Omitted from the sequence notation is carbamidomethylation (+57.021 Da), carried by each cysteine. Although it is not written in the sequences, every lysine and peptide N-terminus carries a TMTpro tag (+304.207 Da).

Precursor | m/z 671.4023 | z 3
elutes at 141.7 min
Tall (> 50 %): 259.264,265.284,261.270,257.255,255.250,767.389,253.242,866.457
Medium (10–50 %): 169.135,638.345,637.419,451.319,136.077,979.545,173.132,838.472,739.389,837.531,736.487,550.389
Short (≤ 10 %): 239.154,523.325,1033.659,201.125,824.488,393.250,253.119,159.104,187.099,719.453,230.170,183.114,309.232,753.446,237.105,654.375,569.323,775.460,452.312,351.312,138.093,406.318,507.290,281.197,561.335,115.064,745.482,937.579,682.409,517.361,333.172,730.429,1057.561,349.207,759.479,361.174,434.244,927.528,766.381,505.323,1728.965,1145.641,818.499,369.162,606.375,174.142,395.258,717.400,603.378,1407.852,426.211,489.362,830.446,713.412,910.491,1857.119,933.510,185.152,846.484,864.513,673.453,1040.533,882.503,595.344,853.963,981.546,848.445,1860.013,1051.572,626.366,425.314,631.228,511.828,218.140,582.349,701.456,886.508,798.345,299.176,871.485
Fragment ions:
y_1 +K: 451.319
y_2 +V: 550.389
y_3 +S: 637.419
y_4 +V: 736.487
y_5 +T: 837.531
y_7 +PV: 1033.659
b_2 +FA: 523.325
b_3 +D: 638.345
b_4 +E: 767.389
b_5 +V: 866.457
b_6 +I: 979.545
y_4-17: 719.453
b_5-18: 848.445
a_4: 739.389
Assignment: FADEVIPVTVSVK
Conf.: 99%
Chemical formula: C81[13C]14H156N16[15N]4O26; Explained intensity: 26%; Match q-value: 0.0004; Source protein: Acetyl-CoA acetyltransferase, mitochondrial (Acat1, G3I0C8); Residues: 228-240; Protein's organism: Cricetulus griseus; Neutral mass: 2011.185 Da; Residues whose order the peaks leave open: F1-A2, P7-V8

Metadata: The biological material was derived from Cricetulus griseus. The sample: run type: fraction series; strain: CHO-K1 GS; material: cells; extract: tryptic peptides, high pH reversed-phase fraction; fraction: fraction 3. The enzyme used for digestion was trypsin. Spectra from timsTOF Pro.